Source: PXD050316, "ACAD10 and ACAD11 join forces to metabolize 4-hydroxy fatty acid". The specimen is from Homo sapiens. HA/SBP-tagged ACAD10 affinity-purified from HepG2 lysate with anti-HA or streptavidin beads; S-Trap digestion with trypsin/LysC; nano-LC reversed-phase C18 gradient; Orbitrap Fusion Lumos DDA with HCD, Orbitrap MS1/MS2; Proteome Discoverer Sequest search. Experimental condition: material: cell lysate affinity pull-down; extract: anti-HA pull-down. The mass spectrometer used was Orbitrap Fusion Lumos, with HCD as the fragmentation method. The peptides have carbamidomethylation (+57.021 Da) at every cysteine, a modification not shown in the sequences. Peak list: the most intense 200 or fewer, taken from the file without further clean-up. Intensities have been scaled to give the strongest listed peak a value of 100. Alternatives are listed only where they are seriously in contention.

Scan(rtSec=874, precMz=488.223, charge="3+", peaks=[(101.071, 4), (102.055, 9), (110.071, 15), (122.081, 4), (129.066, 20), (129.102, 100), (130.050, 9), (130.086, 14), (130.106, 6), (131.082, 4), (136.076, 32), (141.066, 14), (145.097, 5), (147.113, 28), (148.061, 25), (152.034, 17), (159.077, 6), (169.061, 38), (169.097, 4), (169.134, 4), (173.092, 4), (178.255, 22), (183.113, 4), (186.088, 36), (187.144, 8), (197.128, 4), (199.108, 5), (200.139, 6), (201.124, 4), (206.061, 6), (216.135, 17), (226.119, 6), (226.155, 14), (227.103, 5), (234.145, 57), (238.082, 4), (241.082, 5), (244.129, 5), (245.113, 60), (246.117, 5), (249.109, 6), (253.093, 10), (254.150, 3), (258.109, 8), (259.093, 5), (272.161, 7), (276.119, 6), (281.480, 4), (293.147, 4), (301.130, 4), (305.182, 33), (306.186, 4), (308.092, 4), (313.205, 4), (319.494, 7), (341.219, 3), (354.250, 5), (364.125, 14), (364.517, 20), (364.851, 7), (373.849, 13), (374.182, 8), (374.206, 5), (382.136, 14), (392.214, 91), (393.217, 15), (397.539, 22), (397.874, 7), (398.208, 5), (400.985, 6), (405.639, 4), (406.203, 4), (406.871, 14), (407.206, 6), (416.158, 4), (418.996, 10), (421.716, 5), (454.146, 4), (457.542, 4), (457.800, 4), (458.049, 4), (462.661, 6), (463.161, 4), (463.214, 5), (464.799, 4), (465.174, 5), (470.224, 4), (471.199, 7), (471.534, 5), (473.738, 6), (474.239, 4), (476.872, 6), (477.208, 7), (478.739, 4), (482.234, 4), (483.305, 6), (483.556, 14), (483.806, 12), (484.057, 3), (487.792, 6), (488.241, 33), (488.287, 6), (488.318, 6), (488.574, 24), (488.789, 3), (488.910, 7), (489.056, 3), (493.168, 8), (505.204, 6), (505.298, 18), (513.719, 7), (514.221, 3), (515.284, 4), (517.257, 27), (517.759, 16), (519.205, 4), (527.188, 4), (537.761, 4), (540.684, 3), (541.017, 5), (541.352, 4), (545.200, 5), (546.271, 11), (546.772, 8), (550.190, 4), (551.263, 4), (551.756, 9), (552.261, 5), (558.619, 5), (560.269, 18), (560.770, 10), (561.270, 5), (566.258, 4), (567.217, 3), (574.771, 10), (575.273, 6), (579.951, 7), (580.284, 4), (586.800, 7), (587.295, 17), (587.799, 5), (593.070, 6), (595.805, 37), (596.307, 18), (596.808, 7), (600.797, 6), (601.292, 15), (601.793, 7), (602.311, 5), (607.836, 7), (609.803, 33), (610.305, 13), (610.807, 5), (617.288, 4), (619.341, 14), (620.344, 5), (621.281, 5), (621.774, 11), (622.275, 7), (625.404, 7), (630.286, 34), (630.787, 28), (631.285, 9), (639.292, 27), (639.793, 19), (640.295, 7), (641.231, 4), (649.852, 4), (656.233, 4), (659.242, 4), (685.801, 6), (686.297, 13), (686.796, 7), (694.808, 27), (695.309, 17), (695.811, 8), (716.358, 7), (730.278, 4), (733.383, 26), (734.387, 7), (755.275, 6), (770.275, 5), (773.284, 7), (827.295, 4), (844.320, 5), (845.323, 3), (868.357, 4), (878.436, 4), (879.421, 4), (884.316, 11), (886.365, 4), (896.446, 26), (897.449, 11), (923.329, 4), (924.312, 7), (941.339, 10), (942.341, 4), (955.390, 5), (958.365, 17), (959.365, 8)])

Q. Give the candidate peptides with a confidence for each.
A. GQEDHYNNLSASK
ID confidence: 99%

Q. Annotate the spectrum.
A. 101.071 [immonium Q], 102.055 [immonium E], 110.071 [immonium H], 129.102 [y1-H2O], 130.086 [y1-NH3], 130.106 [y1-H2O M+1], 131.082 [SA-CO internal], 136.076 [immonium Y], 141.066 [SA-H2O internal], 147.113 [y1], 159.077 [SA internal], 169.061 [b2-NH3], 183.113 [LS-H2O internal], 186.088 [b2], 201.124 [LS internal], 216.135 [y2-H2O], 234.145 [y2], 253.093 [DH internal], 254.150 [LSA-H2O internal], 258.109 [QE internal], 272.161 [LSA internal], 301.130 [HY internal], 305.182 [y3], 306.186 [y3 M+1], 364.125 [EDH-H2O internal], 374.206 [y4-H2O], 382.136 [EDH internal], 392.214 [y4], 393.217 [y4 M+1], 416.158 [DHY internal], 505.298 [y5], 517.257 [y9^2], 517.759 [y9^2 M+1], 545.200 [EDHY internal], 550.190 [b5-NH3], 566.258 [y10-NH3^2], 567.217 [b5], 574.771 [y10^2], 575.273 [y10^2 M+1], 602.311 [y6-NH3], 619.341 [y6], 620.344 [y6 M+1], 630.286 [y11-H2O^2], 630.787 [y11-H2O^2 M+1], 631.285 [y11-H2O^2 M+2], 639.292 [y11^2], 639.793 [y11^2 M+1], 640.295 [y11^2 M+2], 694.808 [y12-NH3^2], 695.309 [y12-NH3^2 M+1], 695.811 [y12-NH3^2 M+2], 716.358 [y7-NH3], 730.278 [b6], 733.383 [y7], 734.387 [y7 M+1], 827.295 [b7-NH3], 844.320 [b7], 845.323 [b7 M+1], 878.436 [y8-H2O], 879.421 [y8-NH3], 896.446 [y8], 897.449 [y8 M+1], 941.339 [b8-NH3], 942.341 [b8-NH3 M+1], 958.365 [b8], 959.365 [b8 M+1]

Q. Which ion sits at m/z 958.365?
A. m/z 958.365 represents b8, namely the first 8 residues (GQEDHYNN), charge 1+.

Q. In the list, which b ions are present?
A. b2, b5, b6, b7 and b8.

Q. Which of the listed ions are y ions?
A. y1, y2, y3, y4, y5, y6, y7, y8, y9, y10 and y11.